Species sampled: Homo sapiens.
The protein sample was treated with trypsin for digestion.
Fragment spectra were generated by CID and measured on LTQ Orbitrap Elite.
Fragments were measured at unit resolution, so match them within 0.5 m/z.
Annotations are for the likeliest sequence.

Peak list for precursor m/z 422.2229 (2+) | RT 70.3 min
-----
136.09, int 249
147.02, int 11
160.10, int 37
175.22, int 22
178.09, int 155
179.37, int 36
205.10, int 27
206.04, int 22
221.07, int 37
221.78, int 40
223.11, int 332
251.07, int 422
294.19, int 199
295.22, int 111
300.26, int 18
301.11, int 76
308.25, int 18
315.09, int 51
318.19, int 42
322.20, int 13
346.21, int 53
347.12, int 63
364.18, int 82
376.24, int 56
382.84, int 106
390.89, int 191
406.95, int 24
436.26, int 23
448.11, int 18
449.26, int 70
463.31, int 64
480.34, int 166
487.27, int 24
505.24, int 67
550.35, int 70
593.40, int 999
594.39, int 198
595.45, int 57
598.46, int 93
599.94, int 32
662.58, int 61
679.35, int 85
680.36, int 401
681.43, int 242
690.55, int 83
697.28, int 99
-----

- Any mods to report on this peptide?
  Yes, the peptide carries oxidation on M6.

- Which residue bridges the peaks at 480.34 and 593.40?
  The residue matching the gap of 113.06 is leucine or isoleucine (L/I), residue mass 113.08.

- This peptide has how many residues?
  7 amino acid residues.

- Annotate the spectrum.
  - 223.11: a2
- 251.07: b2
- 294.19: y2
- 346.21: b3-H2O
- 364.18: b3
- 463.31: y4-NH3
- 480.34: y4
- 550.35: b5
- 593.40: y5
- 594.39: y5 13C
- 679.35: b6-H2O
- 697.28: b6

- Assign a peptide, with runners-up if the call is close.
  IHIGEM(+15.99)K
Probability correct: 95%
Alternatives: none

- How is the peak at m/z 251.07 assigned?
  At m/z 251.07 the ion is b2, which denotes the first 2 residues (IH), charge 1+.

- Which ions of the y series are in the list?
  y2, y4 and y5.